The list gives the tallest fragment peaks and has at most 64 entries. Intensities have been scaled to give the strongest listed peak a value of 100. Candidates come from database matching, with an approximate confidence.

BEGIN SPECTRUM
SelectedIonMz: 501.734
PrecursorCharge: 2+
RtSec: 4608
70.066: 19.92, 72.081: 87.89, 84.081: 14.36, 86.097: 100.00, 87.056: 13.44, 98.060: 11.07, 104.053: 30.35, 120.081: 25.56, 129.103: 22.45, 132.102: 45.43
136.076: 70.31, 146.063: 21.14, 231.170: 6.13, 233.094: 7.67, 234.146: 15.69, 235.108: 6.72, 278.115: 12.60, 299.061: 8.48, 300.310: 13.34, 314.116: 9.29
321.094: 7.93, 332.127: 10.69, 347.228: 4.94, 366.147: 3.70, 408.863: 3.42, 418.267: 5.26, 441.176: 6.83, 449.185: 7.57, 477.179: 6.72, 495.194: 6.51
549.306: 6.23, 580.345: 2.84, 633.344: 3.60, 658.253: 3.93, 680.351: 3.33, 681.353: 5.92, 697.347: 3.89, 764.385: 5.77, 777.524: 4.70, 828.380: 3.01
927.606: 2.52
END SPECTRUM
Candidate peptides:
1. EMAYYNVL: very strong, 99%
Modified residues: none
Theoretical neutral mass: 1001.4528 Da
Bonds covered: 5 of 7
Source protein: Zinc finger protein 710 (Znf710, Q3U288)
Neutral mass: 1001.453 Da
Order taken from the database: E1-A3
Assigned peaks:
y1 132.10
y2 231.17
b3 332.13
b4 495.19
b5 658.25
b3-18 314.12
b4-18 477.18
a2 233.09
AY internal 235.11
YN internal 278.12
MAY internal 366.15
YYN internal 441.18
Imm-V 72.08
Imm-L/I 86.10
Imm-N 87.06
Imm-M 104.05
Imm-Y 136.08

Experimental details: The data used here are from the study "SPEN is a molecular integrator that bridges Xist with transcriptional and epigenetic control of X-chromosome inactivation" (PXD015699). Sample: Mus musculus. Conditions of this sample: material: nuclear extract; extract: GFP-trap immunoprecipitate. Protease: trypsin. These are HCD spectra acquired on Q Exactive HF-X.